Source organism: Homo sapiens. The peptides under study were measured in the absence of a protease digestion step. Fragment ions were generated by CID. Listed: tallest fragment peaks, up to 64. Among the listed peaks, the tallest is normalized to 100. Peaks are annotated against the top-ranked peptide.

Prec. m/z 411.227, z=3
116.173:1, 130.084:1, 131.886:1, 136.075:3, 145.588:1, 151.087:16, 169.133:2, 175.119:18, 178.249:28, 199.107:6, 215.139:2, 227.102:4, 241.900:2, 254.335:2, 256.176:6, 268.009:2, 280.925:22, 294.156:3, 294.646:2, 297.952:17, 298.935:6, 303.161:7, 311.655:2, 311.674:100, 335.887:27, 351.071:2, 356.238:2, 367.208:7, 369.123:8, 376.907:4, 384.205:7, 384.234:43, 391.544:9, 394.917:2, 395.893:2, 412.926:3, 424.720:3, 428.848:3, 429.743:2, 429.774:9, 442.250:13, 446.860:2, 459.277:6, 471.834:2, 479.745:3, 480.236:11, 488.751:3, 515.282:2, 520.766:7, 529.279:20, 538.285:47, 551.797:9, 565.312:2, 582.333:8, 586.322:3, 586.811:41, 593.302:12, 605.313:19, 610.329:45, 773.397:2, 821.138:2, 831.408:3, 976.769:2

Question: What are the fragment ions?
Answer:
ion	m/z
imm. Y	136.08
y1	175.12
int(PE-CO)	199.11
int(PE)	227.10
b2	256.18
y4-NH3^2+	303.16
y4^2+	311.67
a3	356.24
b3-NH3	367.21
b3	384.23
y6^2+	424.72
y3-NH3	442.25
y3	459.28
y7-H2O^2+	479.75
y7-NH3^2+	480.24
y7^2+	488.75
b8-NH3^2+	520.77
b8^2+	529.28
y8^2+	538.29
a5	582.33
b5-NH3	593.30
y4-NH3	605.31
b5	610.33
b6	773.40
y6-NH3	831.41

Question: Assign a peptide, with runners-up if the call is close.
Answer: RVQPEYQRR - 0.99

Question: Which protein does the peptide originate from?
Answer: RAB6A-GEF complex partner protein 2 (RGP1, Q92546), residues 264 to 272.

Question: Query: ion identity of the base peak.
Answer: The peak at m/z 311.674 belongs to y4^2+, i.e. the last 4 residues (YQRR), charge 2+.

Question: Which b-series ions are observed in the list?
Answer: b2, b3, b5, b6 and b8.

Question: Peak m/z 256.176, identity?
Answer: m/z 256.176 represents b2, namely the first 2 residues (RV), charge 1+.